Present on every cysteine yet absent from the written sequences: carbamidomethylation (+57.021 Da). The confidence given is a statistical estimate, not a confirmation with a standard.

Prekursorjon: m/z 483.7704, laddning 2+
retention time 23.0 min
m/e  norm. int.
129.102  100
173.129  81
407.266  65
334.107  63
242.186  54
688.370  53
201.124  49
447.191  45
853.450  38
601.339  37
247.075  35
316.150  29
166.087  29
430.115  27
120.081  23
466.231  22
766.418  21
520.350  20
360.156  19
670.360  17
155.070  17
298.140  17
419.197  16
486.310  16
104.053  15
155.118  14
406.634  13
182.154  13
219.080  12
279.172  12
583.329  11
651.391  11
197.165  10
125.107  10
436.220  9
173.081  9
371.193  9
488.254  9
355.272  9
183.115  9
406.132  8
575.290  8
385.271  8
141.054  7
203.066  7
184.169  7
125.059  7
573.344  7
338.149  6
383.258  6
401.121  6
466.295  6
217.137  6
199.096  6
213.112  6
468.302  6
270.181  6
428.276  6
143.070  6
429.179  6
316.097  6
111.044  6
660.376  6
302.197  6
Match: LSDMIKLF (confidence 99%)
Mods: none | Formula: C45H75N9O12S | Precursor error: +0.7 ppm | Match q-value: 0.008 | Observed mass: 965.526 Da | Stretches of unproven order: none
Explained peaks: 104.053: M immonium, 120.081: F immonium, 166.087: y1, 173.129: a2, 183.115: b2-H2O, 201.124: b2, 203.066: int SD, 219.080: int DM-CO, 242.186: int IK, 247.075: int DM, 279.172: y2, 298.140: b3-H2O, 316.097: int SDM-H2O, 316.150: b3, 334.107: int SDM, 355.272: int IKL, 407.266: y3, 419.197: a4, 429.179: b4-H2O, 447.191: b4, 486.310: int MIKL, 488.254: int DMIK, 520.350: y4, 651.391: y5, 660.376: a6, 670.360: b6-H2O, 688.370: b6, 766.418: y6, 853.450: y7

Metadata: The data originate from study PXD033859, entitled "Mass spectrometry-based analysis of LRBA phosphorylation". The origin of the sample is Mus musculus. Digest: chymotrypsin. MS/MS acquired on Orbitrap Fusion Lumos.